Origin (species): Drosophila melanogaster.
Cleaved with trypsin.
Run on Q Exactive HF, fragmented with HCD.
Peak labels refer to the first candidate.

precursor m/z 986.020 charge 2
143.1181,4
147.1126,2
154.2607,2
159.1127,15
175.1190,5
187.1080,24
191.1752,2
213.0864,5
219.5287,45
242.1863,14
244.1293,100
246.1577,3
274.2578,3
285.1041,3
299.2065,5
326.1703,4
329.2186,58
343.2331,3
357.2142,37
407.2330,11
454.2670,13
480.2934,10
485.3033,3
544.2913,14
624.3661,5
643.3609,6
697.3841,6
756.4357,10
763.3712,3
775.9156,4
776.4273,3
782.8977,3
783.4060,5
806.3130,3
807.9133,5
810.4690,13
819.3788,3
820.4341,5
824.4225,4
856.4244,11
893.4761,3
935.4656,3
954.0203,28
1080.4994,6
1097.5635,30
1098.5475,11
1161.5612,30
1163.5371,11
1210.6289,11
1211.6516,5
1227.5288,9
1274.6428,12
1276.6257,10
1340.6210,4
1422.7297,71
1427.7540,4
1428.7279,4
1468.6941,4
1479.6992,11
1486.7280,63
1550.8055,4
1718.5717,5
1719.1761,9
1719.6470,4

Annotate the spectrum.
147.1126,y1
407.2330,y3
544.2913,y4
820.4341,y6
935.4656,y7
1161.5612,y9
1274.6428,y10
1486.7280,y12
807.9133,y13++
187.1080,b2
244.1293,b3
357.2142,b4
485.3033,b5
697.3841,b7
810.4690,b8
454.2670,b9++
1427.7540,b13
782.8977,b14++
856.4244,b15++
242.1863,y2-H2O
343.2331,y3-CH4SO
480.2934,y4-CH4SO
643.3609,y5-CH4SO
756.4357,y6-CH4SO
1097.5635,y9-CH4SO
1422.7297,y12-CH4SO
775.9156,y13-CH4SO++
159.1127,a2
329.2186,a4
954.0203,prec-CH4SO++
213.0864,internal PD
285.1041,internal HM(ox)
299.2065,internal GLK
326.1703,internal PDI
783.4060,b14++ 13C

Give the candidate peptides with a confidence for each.
SVGLKPDIPEDLYHM(ox)IK (very high)

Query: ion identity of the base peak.
Peak m/z 244.1293 -> b3: the first 3 residues (SVG), charge 1+.